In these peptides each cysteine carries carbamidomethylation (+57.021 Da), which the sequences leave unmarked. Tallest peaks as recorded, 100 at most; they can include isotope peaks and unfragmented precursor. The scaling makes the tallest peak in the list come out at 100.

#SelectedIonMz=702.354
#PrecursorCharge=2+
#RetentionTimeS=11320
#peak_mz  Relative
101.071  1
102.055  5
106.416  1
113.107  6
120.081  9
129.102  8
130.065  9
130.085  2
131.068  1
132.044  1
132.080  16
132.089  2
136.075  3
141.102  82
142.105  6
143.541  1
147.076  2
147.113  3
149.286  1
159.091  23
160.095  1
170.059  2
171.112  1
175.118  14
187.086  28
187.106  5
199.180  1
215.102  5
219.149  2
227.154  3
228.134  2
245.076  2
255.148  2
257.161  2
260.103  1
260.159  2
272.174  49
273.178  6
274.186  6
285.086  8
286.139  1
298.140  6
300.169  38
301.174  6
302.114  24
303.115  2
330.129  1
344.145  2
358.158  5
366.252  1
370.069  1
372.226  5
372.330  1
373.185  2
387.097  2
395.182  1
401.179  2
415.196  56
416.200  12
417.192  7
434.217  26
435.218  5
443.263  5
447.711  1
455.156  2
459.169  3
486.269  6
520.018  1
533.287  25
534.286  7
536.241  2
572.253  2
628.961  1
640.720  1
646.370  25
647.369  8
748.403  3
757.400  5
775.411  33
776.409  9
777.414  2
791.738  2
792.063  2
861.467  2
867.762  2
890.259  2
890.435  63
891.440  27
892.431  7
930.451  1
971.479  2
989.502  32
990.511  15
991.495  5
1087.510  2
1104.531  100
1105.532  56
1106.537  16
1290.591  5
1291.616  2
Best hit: LWDVDELVCVR (confidence 99%)
Modified residues: only the fixed ones; From protein: THO complex subunit 3 (THOC3, Q96J01); Protein positions: 250-260; Protein's organism: Homo sapiens; Precursor neutral mass: 1402.693 Da; Order not shown by the fragments: L1-W2
Annotation: immonium E = 102.055, immonium W = 159.091, immonium W isotope = 160.095, y1+ = 175.118, int DV-CO = 187.106, int DV = 215.102, int DE = 245.076, y2-NH3+ = 257.161, int VC = 260.103, a2+ = 272.174, a2+ isotope = 273.178, y2+ = 274.186, b2+ = 300.169, b2+ isotope = 301.174, int WD = 302.114, int WD isotope = 303.115, int DVD = 330.129, int VDE = 344.145, int DEL = 358.158, int WDV = 401.179, b3+ = 415.196, b3+ isotope = 416.200, y3-NH3+ = 417.192, y3+ = 434.217, y3+ isotope = 435.218, int DVDE = 459.169, y4+ = 533.287, y4+ isotope = 534.286, y5+ = 646.370, y5+ isotope = 647.369, y6-H2O+ = 757.400, y6+ = 775.411, y6+ isotope = 776.409, y6+ 2nd isotope = 777.414, y7+ = 890.435, y7+ isotope = 891.440, y8+ = 989.502, y8+ isotope = 990.511, y9-NH3+ = 1087.510, y9+ = 1104.531, y9+ isotope = 1105.532, y9+ 2nd isotope = 1106.537

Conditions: organism=Homo sapiens. Recorded for this sample: strain: K562; treatment: none (nuclear proteome); extract: nuclear extract, FASP digest; method: label-free, UPS2 spike-in. Spectra were acquired by HCD fragmentation.